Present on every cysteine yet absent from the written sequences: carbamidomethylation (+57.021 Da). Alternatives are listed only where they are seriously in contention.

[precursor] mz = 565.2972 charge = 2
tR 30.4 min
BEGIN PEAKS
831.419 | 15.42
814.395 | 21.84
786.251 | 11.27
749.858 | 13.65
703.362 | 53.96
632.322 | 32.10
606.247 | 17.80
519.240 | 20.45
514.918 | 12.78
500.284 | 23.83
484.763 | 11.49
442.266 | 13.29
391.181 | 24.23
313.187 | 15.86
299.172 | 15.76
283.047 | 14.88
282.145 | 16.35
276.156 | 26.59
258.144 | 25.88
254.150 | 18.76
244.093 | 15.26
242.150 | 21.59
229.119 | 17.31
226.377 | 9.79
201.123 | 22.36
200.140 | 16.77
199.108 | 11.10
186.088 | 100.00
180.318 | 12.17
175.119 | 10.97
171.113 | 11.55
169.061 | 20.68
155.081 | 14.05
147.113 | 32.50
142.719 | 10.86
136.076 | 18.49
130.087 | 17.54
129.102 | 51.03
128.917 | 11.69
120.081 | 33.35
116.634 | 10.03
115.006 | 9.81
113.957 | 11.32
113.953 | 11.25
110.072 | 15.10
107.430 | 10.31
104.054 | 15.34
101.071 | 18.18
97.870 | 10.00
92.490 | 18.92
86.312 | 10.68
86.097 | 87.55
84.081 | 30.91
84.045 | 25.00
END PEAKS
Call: ANLQAIQDEK (0.99)
Formula: C47H80N14O18
Error: +2.1 ppm
Bond coverage: 8 of 9
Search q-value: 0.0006
Observed mass: 1128.580 Da
Order not fixed by the main ion series: A1-N2
Peak annotations: 84.045 is imm. E-H2O, 84.081 is imm. K-NH3, 86.097 is imm. L/I, 101.071 is imm. Q, 129.102 is y1-H2O, 130.087 is y1-NH3, 147.113 is y1, 169.061 is b2-NH3, 186.088 is b2, 242.150 is int. LQ, 244.093 is int. QD, 258.144 is y2-H2O, 276.156 is y2, 282.145 is b3-NH3, 299.172 is b3, 313.187 is int. LQA, 391.181 is y3, 519.240 is y4, 632.322 is y5, 703.362 is y6, 814.395 is y7-NH3, 831.419 is y7

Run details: Sample species: Sparus aurata. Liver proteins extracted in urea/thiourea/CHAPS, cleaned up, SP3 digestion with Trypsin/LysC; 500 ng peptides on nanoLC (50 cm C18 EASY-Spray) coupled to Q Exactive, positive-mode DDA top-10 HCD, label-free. Recorded for this sample: material: liver; trial: hypoxia; time: 48 h. The proteins underwent trypsin digestion. MS instrument: Q Exactive.